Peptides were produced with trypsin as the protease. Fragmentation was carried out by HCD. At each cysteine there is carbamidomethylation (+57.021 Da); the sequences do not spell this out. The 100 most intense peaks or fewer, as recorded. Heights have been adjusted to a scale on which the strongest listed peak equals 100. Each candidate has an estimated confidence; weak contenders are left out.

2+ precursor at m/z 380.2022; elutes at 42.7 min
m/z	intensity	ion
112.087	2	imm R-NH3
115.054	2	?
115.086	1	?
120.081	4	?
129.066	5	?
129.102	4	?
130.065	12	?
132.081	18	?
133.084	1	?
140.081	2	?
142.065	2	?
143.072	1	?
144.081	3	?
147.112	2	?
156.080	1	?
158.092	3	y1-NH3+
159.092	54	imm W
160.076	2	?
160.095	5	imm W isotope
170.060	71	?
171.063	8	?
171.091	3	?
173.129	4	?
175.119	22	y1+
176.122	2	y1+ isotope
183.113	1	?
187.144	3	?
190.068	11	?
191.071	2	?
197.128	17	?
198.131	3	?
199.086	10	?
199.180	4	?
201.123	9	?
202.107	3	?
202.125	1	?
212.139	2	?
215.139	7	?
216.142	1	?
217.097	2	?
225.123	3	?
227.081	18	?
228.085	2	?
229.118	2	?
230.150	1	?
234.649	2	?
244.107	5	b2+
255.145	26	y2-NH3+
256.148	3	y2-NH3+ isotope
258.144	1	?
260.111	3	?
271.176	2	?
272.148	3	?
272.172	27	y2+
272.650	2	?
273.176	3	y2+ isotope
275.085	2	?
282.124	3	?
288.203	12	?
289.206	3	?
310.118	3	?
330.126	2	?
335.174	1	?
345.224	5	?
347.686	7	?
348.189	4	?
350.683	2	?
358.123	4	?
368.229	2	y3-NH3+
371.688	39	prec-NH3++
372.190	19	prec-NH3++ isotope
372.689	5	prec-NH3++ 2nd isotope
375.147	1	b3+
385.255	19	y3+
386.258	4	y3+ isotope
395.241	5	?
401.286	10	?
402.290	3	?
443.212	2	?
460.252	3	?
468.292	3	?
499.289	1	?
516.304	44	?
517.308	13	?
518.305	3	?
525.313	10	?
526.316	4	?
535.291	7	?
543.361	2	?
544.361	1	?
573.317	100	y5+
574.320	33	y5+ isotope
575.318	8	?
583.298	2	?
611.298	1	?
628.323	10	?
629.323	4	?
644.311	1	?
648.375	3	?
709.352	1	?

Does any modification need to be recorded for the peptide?
No, none.

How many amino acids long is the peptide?
It contains 6 residues.

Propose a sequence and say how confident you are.
1. WGMIPR, 98%

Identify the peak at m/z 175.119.
The peak at m/z 175.119 belongs to y1+, i.e. the last residue (R), charge 1+.

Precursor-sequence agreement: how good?
Computed m/z 380.2022, giving +0.1 ppm error.